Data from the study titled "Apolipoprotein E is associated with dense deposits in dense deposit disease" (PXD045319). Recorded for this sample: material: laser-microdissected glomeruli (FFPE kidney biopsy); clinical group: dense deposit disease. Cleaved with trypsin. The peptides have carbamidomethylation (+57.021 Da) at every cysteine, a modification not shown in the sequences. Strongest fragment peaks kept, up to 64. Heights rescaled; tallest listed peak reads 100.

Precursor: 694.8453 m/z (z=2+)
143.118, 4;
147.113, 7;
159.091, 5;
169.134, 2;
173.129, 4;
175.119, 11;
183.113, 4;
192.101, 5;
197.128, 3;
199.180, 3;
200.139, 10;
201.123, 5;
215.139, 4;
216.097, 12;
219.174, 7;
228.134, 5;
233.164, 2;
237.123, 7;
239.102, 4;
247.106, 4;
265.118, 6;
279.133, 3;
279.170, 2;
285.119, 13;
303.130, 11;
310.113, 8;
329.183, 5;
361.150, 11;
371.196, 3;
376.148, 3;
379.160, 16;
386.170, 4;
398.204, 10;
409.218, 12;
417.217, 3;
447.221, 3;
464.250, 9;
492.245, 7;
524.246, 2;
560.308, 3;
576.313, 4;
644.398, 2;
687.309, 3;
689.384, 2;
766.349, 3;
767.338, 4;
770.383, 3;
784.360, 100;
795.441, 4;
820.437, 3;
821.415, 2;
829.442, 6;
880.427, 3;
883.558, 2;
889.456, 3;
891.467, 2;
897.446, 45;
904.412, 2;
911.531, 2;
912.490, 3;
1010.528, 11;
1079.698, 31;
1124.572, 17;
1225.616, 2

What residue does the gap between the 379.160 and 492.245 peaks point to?
The interval measures 113.085 and matches leucine or isoleucine (L/I), residue mass 113.084.

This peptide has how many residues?
Peptide length = 11 residues.

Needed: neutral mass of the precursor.
1387.676 Da = 2 × (m/z − 1.00728).

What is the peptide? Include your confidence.
YTNILPYDFSR [99%]

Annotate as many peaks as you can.
175.119 y1; 200.139 int. NI-CO; 216.097 int. TN; 228.134 int. NI; 237.123 a2; 247.106 b2-H2O; 265.118 b2; 329.183 int. TNI; 361.150 b3-H2O; 376.148 int. PYD; 379.160 b3; 409.218 y3; 464.250 a4; 492.245 b4; 524.246 y4; 687.309 y5; 766.349 y6-H2O; 767.338 y6-NH3; 784.360 y6; 897.446 y7; 1010.528 y8; 1124.572 y9; 1225.616 y10